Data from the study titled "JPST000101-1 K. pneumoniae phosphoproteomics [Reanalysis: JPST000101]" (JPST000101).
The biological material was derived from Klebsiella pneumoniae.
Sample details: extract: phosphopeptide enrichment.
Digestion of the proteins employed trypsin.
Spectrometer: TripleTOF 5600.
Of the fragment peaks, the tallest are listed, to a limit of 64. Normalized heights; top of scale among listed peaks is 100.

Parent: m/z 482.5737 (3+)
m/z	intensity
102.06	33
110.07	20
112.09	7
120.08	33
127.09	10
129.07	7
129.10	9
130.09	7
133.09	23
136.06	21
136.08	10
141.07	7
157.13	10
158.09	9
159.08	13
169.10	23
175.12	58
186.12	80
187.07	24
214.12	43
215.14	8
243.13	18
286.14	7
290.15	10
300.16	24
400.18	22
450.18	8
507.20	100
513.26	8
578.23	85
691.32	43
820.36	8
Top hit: NVGEILELAGC[Carbamidomethyl]DR
Est. probability: 99%
Modifications: carbamidomethylation on C11; Molecular formula: C59H100N18O22S; Calculated monoisotopic mass: 1444.6980 Da; Precursor error: +0.9 ppm; Intensity explained: 77%; Measured neutral mass: 1444.699 Da; Order not fixed by the main ion series: N1-V2, G3-E4
Peak identities: 102.06: imm E; 112.09: imm R-NH3; 129.07: int. AG; 158.09: y_1-NH3; 159.08: int. GE-CO; 175.12: y_1; 186.12: a_2; 187.07: int. GE; 214.12: b_2; 215.14: int. EI-CO; 243.13: int. EI; 286.14: int. VGE; 290.15: y_2; 300.16: int. GEI; 400.18: b_4; 450.18: y_3; 507.20: y_4; 578.23: y_5; 691.32: y_6; 820.36: y_7